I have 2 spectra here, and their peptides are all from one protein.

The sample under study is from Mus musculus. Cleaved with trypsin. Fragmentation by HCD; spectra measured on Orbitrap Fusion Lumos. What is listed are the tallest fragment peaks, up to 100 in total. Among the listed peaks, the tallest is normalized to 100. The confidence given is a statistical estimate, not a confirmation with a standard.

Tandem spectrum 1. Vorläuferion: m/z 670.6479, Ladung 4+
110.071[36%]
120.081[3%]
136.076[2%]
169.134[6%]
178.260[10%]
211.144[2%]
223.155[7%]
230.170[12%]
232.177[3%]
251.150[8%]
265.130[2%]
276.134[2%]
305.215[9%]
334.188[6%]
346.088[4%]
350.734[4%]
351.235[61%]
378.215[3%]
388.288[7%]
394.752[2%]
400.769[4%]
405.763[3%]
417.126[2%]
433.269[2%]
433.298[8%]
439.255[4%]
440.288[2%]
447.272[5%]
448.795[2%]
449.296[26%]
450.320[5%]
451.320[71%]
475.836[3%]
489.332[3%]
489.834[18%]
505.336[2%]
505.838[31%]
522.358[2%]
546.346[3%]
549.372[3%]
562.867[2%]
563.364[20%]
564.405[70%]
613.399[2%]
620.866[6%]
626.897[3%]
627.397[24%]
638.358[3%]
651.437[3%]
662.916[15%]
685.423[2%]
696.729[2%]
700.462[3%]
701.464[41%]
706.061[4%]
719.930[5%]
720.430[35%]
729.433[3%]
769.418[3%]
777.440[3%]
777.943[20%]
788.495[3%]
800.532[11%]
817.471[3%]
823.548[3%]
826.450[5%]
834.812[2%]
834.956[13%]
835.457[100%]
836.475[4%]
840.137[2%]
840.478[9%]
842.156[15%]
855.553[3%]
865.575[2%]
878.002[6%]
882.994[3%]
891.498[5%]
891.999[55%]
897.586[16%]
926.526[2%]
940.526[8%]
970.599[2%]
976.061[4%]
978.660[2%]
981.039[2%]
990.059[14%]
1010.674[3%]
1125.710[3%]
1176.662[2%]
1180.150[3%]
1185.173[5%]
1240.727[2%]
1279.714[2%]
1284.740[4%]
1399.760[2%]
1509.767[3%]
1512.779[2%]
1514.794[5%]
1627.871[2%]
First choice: [+304.2071]-QK[+304.2071]LFQADN[+0.9840]DLPVHLK[+304.2071]
Confidence in the match: 98%
Peak assignments:
110.07	imm(H)
120.08	imm(F)
211.14	internal LP
223.16	internal HL-CO
251.15	internal HL
276.13	internal FQ
305.22	cleaved tag
334.19	internal PVH
346.09	internal DN[+0.9840]D
351.24	y3 2+
400.77	y4 2+
417.13	internal ADN[+0.9840]D
433.27	b1
447.27	internal LPVH
449.30	y5 2+
451.32	y1
489.83	b3 2+
505.84	y6 2+
563.36	b4 2+
564.41	y2
620.87	y8 2+
627.40	b5 2+
662.92	b6 2+
701.46	y3
706.06	b13 3+
720.43	b7 2+
777.94	b8 2+
800.53	y4
826.45	b9-H2O 2+
835.46	b9 2+
865.58	b2
882.99	b10-H2O 2+
892.00	b10 2+
897.59	y5
940.53	b11 2+
978.66	b3
990.06	b12 2+
1010.67	y6
1240.73	y8

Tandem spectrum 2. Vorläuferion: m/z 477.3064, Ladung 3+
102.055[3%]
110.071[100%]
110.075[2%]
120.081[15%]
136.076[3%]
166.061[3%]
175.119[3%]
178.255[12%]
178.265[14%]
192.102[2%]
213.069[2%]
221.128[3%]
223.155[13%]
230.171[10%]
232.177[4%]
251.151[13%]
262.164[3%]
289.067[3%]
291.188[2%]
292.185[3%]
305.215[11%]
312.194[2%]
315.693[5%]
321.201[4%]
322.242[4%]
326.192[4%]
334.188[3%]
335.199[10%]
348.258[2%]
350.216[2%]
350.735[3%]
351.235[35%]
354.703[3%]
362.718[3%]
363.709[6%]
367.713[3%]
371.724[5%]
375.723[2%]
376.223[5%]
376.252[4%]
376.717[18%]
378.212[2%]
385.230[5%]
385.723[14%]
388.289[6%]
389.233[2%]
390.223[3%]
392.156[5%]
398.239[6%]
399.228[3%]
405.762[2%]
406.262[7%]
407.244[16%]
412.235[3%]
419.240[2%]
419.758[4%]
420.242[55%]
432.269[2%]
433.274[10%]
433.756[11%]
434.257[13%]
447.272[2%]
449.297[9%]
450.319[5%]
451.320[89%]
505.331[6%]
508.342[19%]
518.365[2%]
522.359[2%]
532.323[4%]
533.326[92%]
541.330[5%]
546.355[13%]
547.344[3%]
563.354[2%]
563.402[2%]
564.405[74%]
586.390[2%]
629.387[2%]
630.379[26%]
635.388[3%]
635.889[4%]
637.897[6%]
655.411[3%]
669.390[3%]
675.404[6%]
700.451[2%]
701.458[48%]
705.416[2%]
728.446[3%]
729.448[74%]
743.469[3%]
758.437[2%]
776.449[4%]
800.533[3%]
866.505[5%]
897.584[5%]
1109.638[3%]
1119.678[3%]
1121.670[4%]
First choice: [+304.2071]-DLPVHLK[+304.2071]
Confidence in the match: 99%
Peak assignments:
110.07	imm(H)
223.16	internal HL-CO
251.15	internal HL
305.22	cleaved tag
334.19	internal PVH
350.22	internal VHL
351.24	y3 2+
420.24	b1
433.76	b5 2+
447.27	internal LPVH
449.30	y5 2+
451.32	y1
505.33	a2
533.33	b2
564.41	y2
630.38	b3
701.46	y3
729.45	b4
800.53	y4
866.51	b5
897.58	y5

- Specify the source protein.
  Cytochrome c oxidase subunit 7A1, mitochondrial (Cox7a1, P56392).

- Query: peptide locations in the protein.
  QKLFQADNDLPVHLK (30-44), DLPVHLK (38-44).

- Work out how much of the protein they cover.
  The protein has 80 residues and they cover 15 of them (19%).